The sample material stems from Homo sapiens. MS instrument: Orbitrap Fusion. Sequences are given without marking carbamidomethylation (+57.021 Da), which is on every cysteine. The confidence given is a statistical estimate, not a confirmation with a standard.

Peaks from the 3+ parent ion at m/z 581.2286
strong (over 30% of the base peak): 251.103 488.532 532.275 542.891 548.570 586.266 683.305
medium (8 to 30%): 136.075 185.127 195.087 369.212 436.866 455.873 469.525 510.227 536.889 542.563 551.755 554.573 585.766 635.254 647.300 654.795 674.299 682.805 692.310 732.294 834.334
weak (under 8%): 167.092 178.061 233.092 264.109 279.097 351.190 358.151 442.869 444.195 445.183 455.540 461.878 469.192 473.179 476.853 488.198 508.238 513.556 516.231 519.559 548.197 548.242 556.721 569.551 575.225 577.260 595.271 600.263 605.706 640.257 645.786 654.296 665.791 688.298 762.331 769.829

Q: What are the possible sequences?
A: DYGHS(ph)SSR(+10)DDYPSR(+10)
P(correct): 95%

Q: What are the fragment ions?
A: 185.127 (y1); 369.212 (y3); 532.275 (y4); 647.300 (y5); 762.331 (y6); 508.238 (y8^2); 551.755 (y9^2); 635.254 (y10^2); 469.525 (y11^3); 732.294 (y12^2); 488.532 (y12^3); 542.891 (y13^3); 279.097 (b2); 473.179 (b4); 548.197 (b9^2); 605.706 (b10^2); 586.266 (y10-H3PO4^2); 654.795 (y11-H3PO4^2); 683.305 (y12-H3PO4^2); 556.721 (b10-H3PO4^2); 251.103 (a2); 445.183 (a4); 548.570 (precursor-H3PO4^3); 575.225 (precursor-H2O^3); 167.092 (int GH-CO); 195.087 (int GH); 358.151 (int YGH); 136.075 (imm Y)